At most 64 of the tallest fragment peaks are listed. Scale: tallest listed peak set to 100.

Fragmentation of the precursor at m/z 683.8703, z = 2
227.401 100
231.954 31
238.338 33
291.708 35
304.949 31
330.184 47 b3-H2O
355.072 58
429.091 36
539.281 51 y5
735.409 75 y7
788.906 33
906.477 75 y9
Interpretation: VTFLGNPVSFTGK
Probability correct: 90%
Modifications: none; Precursor mass error: -2.3 ppm; Explained intensity: 41%; Cleavages seen: 3 of 12; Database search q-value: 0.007; Protein: Thiol peroxidase (tpx, Q04JB8); Location: 2-14; Taxon: Streptococcus pneumoniae

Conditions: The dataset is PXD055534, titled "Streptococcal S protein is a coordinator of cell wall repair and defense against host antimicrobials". The specimen is from Streptococcus pneumoniae D39. The study examines how the conserved streptococcal S protein (Ess) coordinates cell wall repair and modification in Streptococcus pneumoniae. Proteins interacting with the S protein were identified by GFP-Trap pull-down of a GFP-Ess fusion strain compared with a strain expressing GFP alone as a negative control, followed by LC-MS/MS. The sample: strain: D39; material: cell lysate; medium: C+Y medium; time: exponential phase (OD600 0.2); extract: GFP-Trap pull-down. The proteins underwent trypsin digestion. What were the spectra measured on? Orbitrap Exploris 480.